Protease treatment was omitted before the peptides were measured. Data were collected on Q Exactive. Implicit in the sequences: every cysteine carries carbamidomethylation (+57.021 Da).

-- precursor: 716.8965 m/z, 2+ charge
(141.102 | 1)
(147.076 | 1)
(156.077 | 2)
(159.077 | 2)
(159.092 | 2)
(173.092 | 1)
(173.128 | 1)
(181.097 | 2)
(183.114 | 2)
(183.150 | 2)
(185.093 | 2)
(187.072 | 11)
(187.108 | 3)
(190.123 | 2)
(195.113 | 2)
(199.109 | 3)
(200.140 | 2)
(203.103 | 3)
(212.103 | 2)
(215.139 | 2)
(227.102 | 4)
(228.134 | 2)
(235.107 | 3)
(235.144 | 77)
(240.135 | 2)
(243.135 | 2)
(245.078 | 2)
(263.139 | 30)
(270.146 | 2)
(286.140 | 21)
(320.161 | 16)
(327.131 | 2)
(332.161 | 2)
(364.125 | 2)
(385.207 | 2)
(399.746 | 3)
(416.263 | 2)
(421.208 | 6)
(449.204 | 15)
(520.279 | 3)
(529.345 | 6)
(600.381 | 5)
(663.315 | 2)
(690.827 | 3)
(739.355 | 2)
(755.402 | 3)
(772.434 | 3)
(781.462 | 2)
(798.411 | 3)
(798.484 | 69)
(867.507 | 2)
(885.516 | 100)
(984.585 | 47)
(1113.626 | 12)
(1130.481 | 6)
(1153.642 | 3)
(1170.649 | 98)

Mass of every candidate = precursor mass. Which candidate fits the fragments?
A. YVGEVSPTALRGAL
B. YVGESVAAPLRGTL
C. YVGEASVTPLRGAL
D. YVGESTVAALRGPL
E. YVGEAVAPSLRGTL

Answer: A

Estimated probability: 0.99
Peak labels: y4+ at 416.263, y5+ at 529.345, y6+ at 600.381, y8+ at 798.484, y8++ at 399.746, y9+ at 885.516, y10+ at 984.585, y11+ at 1113.626, y12+ at 1170.649, b2+ at 263.139, b3+ at 320.161, b4+ at 449.204, y8-NH3+ at 781.462, y9-H2O+ at 867.507, a2+ at 235.144, a4+ at 421.208, GE-CO internal at 159.077, TA internal at 173.092, PT-H2O internal at 181.097, SP internal at 185.093, GE internal at 187.072, VS internal at 187.108, PT internal at 199.109, PTA internal at 270.146, VGE internal at 286.140, VGEV internal at 385.207